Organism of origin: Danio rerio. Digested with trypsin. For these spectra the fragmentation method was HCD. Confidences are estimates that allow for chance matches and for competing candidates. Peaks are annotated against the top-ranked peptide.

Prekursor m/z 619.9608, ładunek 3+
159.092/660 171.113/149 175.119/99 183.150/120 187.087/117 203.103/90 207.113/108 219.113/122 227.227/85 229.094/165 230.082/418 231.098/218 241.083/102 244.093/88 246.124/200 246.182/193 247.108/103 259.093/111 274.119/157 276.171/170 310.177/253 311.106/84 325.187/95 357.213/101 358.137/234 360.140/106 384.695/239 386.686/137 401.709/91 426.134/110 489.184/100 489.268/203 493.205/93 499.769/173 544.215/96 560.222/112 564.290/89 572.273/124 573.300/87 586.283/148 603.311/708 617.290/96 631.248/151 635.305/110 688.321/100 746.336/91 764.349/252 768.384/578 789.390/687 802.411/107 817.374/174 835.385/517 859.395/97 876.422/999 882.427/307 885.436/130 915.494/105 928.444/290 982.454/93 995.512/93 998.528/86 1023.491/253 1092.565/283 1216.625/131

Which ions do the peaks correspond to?
immonium W 159.092 | int(TE-CO) 203.103 | int(AF) 219.113 | int(NN) 229.094 | int(TE) 231.098 | int(EE-H2O) 241.083 | int(NE) 244.093 | int(SW-CO) 246.124 | y2 246.182 | int(EE) 259.093 | int(SW) 274.119 | b2 276.171 | y3-H2O 357.213 | int(NNE) 358.137 | int(TEE) 360.140 | y6-NH3^2+ 386.686 | int(TEEE) 489.184 | y4 489.268 | int(WNNE) 544.215 | y5-NH3 586.283 | y5 603.311 | b5-H2O 617.290 | b5 635.305 | b6-H2O 746.336 | b6 764.349 | y6 789.390 | b7-H2O 817.374 | b7 835.385 | y7-NH3 859.395 | y7 876.422 | b8 982.454 | y8 1023.491

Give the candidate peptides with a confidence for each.
1. FKTEEEAFSWNNEVK (near certain)

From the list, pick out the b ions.
b2, b5, b6, b7 and b8.